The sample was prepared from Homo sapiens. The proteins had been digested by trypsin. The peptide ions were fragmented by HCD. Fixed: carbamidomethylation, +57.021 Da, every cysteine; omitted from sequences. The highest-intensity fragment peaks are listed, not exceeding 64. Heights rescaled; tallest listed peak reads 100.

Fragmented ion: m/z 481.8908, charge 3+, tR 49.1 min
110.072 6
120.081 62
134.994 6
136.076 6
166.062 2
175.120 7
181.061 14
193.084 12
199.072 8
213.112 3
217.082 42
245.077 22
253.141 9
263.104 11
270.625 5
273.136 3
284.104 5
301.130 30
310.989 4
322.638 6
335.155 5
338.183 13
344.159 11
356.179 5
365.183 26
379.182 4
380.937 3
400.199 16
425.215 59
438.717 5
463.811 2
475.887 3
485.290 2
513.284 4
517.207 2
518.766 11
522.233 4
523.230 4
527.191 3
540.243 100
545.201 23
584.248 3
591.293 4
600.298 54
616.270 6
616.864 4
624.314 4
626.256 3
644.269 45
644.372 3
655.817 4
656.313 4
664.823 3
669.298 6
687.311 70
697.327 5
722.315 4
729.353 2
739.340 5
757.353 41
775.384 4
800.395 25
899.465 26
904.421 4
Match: DQ(deam)YHVLFDSYR (0.99)
PTMs: deamidation on Q2
Calculated mass: 1442.6466 Da
Explained intensity: 85%
Taxon: Homo sapiens
Neutral mass: 1442.651 Da
Residues whose order the peaks leave open: none
Assignments:
m/z 175.120: y_1
m/z 338.183: y_2
m/z 425.215: y_3
m/z 213.112: y_3^2
m/z 540.243: y_4
m/z 270.625: y_4^2
m/z 687.311: y_5
m/z 344.159: y_5^2
m/z 800.395: y_6
m/z 899.465: y_7
m/z 518.766: y_8^2
m/z 600.298: y_9^2
m/z 664.823: y_10^2
m/z 245.077: b_2
m/z 545.201: b_4
m/z 644.269: b_5
m/z 322.638: b_5^2
m/z 757.353: b_6
m/z 379.182: b_6^2
m/z 904.421: b_7
m/z 522.233: y_4-H2O
m/z 669.298: y_5-H2O
m/z 335.155: y_5-H2O^2
m/z 591.293: y_9-H2O^2
m/z 655.817: y_10-H2O^2
m/z 527.191: b_4-H2O
m/z 626.256: b_5-H2O
m/z 739.340: b_6-H2O
m/z 217.082: a_2
m/z 517.207: a_4
m/z 616.270: a_5
m/z 475.887: p-H2O^3
m/z 263.104: internal-FD
m/z 273.136: internal-YH-CO
m/z 301.130: internal-YH
m/z 400.199: internal-YHV
m/z 513.284: internal-YHVL
m/z 110.072: Imm-H
m/z 120.081: Imm-F
m/z 136.076: Imm-Y
m/z 656.313: y_10-H2O^2+i